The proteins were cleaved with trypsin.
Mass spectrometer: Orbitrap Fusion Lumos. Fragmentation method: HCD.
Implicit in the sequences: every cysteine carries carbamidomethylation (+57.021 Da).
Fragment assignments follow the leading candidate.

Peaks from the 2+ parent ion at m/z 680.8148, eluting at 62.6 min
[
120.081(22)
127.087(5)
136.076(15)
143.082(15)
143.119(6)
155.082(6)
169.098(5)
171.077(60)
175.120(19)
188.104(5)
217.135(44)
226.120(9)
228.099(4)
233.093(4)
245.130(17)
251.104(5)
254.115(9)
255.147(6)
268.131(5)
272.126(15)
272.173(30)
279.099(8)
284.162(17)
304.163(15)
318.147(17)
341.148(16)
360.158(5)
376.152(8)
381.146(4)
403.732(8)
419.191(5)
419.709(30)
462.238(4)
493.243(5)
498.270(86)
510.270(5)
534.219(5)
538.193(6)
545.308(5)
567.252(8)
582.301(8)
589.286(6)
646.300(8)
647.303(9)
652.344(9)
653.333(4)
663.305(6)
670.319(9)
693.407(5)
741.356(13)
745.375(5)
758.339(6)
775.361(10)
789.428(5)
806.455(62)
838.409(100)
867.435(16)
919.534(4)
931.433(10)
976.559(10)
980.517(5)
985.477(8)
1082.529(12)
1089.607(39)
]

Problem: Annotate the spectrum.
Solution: y1 +R 175.120, y2 +P 272.173, y4 +PE 498.270, y6 +GD 670.319, y7 +A 741.356, y8 +P 838.409, y8^2 419.709, y9 +F 985.477, y9^2 493.243, y10 +P 1082.529, b2 +YD 279.099, b3 +P 376.152, y2-17 255.147, a2 251.104, internal PA 169.098, internal PF-28 217.135, internal PAG 226.120, internal PF 245.130, internal PAGD 341.148, internal DPF 360.158, Imm-F 120.081, Imm-Y 136.076

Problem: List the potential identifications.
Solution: YDPFPAGDPEPR
ID confidence: 99%

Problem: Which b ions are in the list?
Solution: b2 and b3.